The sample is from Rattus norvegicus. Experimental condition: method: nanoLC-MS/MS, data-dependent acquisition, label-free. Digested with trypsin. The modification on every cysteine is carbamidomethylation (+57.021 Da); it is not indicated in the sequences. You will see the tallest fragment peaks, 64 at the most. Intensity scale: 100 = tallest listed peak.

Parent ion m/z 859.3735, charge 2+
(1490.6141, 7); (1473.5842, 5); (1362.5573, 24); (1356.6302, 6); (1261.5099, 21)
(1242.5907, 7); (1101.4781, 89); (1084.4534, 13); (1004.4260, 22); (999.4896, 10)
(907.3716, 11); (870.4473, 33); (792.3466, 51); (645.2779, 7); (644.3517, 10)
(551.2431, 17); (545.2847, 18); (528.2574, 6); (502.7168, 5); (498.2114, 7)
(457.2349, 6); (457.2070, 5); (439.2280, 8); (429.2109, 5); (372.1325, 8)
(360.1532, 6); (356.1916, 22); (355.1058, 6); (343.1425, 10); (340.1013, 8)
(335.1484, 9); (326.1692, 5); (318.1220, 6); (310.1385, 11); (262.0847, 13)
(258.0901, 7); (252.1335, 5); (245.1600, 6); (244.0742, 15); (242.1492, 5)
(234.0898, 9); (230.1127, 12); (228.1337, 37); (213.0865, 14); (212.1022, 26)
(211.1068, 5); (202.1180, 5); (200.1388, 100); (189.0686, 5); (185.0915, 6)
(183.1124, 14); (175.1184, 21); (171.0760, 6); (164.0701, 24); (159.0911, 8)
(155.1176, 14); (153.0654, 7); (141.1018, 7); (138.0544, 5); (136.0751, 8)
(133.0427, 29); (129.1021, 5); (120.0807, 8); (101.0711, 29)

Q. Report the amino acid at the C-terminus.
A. Arginine [R].

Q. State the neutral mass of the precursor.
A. 1716.732 Da. Working: subtract the proton mass 1.00728 from the m/z, then multiply by 2.

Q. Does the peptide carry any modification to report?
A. No modifications to list.

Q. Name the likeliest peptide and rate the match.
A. NIQTCPPDFFYCR
Probability: 0.99

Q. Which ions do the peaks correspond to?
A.
m/z 101.0711: Q immonium
m/z 120.0807: F immonium
m/z 133.0427: C(cam) immonium
m/z 136.0751: Y immonium
m/z 175.1184: y1
m/z 185.0915: PD-28 internal
m/z 200.1388: a2
m/z 202.1180: QT-28 internal
m/z 211.1068: b2-17
m/z 212.1022: QT-18 internal
m/z 213.0865: PD internal
m/z 228.1337: b2
m/z 230.1127: QT internal
m/z 234.0898: TC-28 internal
m/z 242.1492: IQ internal
m/z 244.0742: TC-18 internal
m/z 258.0901: CP internal
m/z 262.0847: TC internal
m/z 310.1385: PPD internal
m/z 318.1220: y2-17
m/z 335.1484: y2
m/z 356.1916: b3
m/z 360.1532: PDF internal
m/z 439.2280: b4-18
m/z 457.2070: PPDF internal
m/z 457.2349: b4
m/z 498.2114: y3
m/z 502.7168: y7^2
m/z 551.2431: y8^2
m/z 645.2779: y4
m/z 792.3466: y5
m/z 907.3716: y6
m/z 1004.4260: y7
m/z 1084.4534: y8-17
m/z 1101.4781: y8
m/z 1261.5099: y9
m/z 1362.5573: y10
m/z 1473.5842: y11-17
m/z 1490.6141: y11

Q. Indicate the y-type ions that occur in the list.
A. y1, y2, y3, y4, y5, y6, y7, y8, y9, y10 and y11.

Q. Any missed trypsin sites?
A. Zero missed sites.

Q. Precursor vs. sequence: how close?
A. Expected m/z 859.3767; deviation -3.7 ppm.

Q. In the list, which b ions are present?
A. b2, b3 and b4.